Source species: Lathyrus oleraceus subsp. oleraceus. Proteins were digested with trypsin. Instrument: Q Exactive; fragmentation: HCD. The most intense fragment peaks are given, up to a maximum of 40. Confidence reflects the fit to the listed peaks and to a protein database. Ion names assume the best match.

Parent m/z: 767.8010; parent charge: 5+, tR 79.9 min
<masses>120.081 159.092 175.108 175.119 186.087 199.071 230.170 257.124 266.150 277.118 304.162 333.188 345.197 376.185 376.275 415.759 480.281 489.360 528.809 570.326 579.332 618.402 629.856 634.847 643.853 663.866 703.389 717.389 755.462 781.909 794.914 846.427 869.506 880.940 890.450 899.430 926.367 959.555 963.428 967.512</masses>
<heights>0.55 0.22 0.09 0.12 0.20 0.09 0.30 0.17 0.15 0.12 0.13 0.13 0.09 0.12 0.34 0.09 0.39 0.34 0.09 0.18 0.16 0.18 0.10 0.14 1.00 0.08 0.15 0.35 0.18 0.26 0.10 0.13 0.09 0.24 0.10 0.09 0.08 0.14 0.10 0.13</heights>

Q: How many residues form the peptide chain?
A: Residues: 28.

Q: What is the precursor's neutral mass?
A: First m/z − 1.00728, then × 5: 3833.969 Da.

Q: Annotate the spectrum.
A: 376.275 [y1] | 489.360 [y2] | 618.402 [y3] | 755.462 [y4] | 869.506 [y5] | 663.866 [y9²⁺] | 794.914 [y11²⁺] | 345.197 [b1] | 415.759 [b4²⁺] | 959.555 [b5] | 480.281 [b5²⁺] | 528.809 [b6²⁺] | 579.332 [b7²⁺] | 643.853 [b8²⁺] | 717.389 [b9²⁺] | 781.909 [b10²⁺] | 846.427 [b11²⁺] | 570.326 [b7-H2O²⁺] | 634.847 [b8-H2O²⁺] | 880.940 [b12-H2O²⁺] | 186.087 [internal GQ] | 257.124 [internal GQA] | 277.118 [internal EF] | 376.185 [internal LFD] | 120.081 [imm. F] | 230.170 [tag ion]

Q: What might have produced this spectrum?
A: {"[TMT6plex]-DK[TMT6plex]GAEPTEFEESVGQALFDLENTNHELK[TMT6plex]": 0.99}